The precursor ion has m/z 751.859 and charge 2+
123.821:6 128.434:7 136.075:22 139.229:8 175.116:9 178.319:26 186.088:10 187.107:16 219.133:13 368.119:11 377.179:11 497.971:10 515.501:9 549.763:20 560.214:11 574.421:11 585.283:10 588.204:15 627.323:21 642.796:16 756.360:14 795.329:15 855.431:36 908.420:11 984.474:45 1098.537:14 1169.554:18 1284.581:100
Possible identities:
- GGYVLHEVENADVT (very high, 99%)
Mods: none
Molecular formula: C65H99N17O24
Bond coverage: 8 of 13
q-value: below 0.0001
Cleavage: one end was not made by the enzyme
Order taken from the database: G1-V4, L5-H6, V13-T14
Marked peaks: Imm-Y 136.075 | int. NA 186.088 | y2+ 219.133 | b4+ 377.179 | b10++ 549.763 | b11++ 585.283 | b6+ 627.323 | b12++ 642.796 | b7+ 756.360 | b8+ 855.431 | b9+ 984.474 | b11+ 1169.554 | b12+ 1284.581

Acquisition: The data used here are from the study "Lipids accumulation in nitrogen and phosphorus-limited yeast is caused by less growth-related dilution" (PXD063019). Species listed for the study: Yarrowia lipolytica and Rhodotorula toruloides. Sample conditions: strain: IFO0880; material: cells; method: label-free data-dependent acquisition, Orbitrap Fusion Lumos. Digest: trypsin. Peptide fragmentation: HCD.